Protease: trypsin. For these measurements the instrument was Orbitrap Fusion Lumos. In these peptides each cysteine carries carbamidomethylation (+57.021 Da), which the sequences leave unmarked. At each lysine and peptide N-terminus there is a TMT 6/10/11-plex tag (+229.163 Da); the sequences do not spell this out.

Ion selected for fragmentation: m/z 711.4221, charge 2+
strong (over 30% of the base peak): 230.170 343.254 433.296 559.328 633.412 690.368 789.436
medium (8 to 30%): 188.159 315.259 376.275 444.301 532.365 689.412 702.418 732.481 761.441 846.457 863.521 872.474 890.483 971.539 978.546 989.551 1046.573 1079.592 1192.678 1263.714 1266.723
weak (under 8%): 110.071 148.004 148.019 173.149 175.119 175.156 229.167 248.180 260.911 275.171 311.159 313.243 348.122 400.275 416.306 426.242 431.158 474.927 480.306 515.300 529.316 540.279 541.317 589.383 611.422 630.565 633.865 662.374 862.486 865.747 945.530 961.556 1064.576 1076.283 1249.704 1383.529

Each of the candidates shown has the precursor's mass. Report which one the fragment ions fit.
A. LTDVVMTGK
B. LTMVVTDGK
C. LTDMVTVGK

Select C (LTDMVTVGK). Matched b and y fragment ions: 10 for A, 8 for B and 16 for C.

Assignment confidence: secure, 99%
Identified fragments: 230.170 intact tag | 559.328 b3 | 690.368 b4 | 433.296 y2 | 633.412 y4 | 343.254 b1 | 789.436 b5 | 890.483 b6 | 315.259 a1 | 1079.592 y8 | 863.521 y6 | 532.365 y3 | 732.481 y5 | 376.275 y1 | 761.441 a5 | 872.474 b6-H2O | 702.418 precursor-H2O++ | 989.551 b7 | 444.301 b2 | 978.546 y7 | 971.539 b7-H2O | 1046.573 b8 | 662.374 a4 | 961.556 a7 | 348.122 TDM internal | 541.317 b3-H2O | 862.486 a6 | 416.306 a2